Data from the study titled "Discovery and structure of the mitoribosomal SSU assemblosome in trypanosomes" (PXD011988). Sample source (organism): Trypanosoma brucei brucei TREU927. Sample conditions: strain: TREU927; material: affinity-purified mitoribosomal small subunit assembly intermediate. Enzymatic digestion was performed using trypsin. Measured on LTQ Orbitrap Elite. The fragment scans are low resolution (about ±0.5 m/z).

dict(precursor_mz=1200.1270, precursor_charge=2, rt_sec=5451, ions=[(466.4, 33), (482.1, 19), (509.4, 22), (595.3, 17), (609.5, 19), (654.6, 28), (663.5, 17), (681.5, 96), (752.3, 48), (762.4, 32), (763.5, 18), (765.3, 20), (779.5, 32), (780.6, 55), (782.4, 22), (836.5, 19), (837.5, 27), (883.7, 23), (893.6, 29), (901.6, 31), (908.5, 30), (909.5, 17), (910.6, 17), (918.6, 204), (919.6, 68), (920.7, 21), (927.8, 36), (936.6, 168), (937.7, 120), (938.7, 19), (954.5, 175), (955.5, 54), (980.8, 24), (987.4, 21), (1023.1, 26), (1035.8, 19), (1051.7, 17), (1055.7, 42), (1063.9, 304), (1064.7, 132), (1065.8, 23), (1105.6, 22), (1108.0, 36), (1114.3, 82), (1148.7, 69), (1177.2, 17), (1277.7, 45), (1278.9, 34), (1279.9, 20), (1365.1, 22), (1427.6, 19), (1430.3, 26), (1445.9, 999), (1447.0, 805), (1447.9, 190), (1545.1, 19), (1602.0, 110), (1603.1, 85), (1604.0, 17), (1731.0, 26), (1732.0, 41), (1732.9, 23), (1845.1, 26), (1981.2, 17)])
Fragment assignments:
- y4, 466.4
- y5, 595.3
- y7-NH3, 762.4
- y7-NH3 13C, 763.5
- y7, 779.5
- b8-H2O, 780.6
- b9-H2O, 837.5
- b10-H2O, 936.6
- b10-H2O 13C, 937.7
- b10, 954.5
- b10 13C, 955.5
- b11, 1051.7
- y20 2+, 1063.9
- b12-NH3, 1105.6
- y21 2+, 1114.3
- y10, 1148.7
- y11, 1277.7
- y13, 1445.9
- y13 13C, 1447.0
- y15, 1602.0
- y15 13C, 1603.1
- y16, 1731.0
Suggested sequence: ATTPGQLEGVPAELQQLAEAFTK
Conf.: 0.99
Calculated mass: 2398.2380 Da
Intensity explained: 67%
Bonds covered: 11 of 22
Protein match: Uncharacterized protein (Tb11.03.0475, Q387J1)
Residues: 84-106